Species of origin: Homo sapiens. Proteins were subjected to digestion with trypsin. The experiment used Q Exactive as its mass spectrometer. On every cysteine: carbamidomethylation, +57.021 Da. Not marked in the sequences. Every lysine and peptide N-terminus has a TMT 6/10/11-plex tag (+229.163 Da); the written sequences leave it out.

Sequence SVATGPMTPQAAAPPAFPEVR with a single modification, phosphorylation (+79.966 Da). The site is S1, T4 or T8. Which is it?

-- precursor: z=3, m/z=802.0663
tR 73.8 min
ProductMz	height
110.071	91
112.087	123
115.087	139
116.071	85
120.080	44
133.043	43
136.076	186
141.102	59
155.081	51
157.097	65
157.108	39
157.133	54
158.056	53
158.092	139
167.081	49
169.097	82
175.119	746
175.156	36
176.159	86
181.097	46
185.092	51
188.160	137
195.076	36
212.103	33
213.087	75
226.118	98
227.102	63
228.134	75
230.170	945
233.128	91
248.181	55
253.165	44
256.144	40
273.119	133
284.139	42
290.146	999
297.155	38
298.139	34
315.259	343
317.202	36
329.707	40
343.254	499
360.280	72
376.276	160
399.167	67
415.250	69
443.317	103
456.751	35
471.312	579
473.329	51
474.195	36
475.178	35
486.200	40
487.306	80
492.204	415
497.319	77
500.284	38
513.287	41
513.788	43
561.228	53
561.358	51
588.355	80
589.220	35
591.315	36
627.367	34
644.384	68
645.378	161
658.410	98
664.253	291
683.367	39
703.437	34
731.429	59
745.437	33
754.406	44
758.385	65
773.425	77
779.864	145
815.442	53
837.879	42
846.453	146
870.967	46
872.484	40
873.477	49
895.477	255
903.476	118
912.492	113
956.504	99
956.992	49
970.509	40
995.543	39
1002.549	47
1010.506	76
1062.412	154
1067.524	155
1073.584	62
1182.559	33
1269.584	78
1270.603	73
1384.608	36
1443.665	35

So it is T8: SVATGPMT[+79.9663]PQAAAPPAFPEVR. With the modification on T8 there is a fit to b(4) at 588.355, b(5) at 645.378 and b(7) at 873.477; with it on T4 there is not. b(3) at 487.306, b(4) at 588.355 and b(5) at 645.378 will fit T8 but will not fit S1.

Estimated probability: 0.99
Identified fragments: 112.087: R-NH3 immonium, 120.080: F immonium, 157.108: y(1)-H2O, 158.092: y(1)-NH3, 175.119: y(1), 230.170: cleaved tag, 317.202: b(1), 456.751: y(8)(2+), 487.306: b(3), 500.284: y(4), 588.355: b(4), 627.367: b(5)-H2O, 645.378: b(5), 815.442: y(7), 873.477: b(7), 912.492: y(8), 956.504: b(8)-H3PO4